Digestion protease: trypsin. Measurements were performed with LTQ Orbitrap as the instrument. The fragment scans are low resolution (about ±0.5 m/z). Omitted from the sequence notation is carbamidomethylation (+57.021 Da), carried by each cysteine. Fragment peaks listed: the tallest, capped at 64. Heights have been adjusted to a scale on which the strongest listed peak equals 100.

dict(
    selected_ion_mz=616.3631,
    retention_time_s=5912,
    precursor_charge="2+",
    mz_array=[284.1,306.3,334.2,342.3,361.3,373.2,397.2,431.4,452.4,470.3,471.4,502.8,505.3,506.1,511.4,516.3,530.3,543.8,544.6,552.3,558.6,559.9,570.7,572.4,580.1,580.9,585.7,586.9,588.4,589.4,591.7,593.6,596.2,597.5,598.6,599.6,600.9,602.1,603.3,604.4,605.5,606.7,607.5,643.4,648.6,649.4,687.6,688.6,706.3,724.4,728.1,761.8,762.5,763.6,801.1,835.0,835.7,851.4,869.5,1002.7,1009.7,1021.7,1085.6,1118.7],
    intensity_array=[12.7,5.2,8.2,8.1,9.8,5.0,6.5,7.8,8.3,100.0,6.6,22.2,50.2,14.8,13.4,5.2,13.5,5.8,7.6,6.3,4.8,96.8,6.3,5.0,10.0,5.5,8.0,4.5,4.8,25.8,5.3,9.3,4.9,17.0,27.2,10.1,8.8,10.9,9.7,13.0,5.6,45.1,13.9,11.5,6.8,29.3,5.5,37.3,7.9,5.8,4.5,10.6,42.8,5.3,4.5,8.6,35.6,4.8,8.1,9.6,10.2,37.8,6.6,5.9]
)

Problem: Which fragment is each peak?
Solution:
361.3: y3-H2O
397.2: b3
511.4: y8++
516.3: a4
559.9: y9++
572.4: y5-NH3
589.4: y5
643.4: b5
688.6: y6
835.7: y7
1021.7: y8
1118.7: y9

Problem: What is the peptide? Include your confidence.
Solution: IPWFVLPPEK(+6.02) [0.98]

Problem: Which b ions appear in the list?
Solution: b3 and b5.

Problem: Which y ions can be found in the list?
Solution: y5, y6, y7, y8 and y9.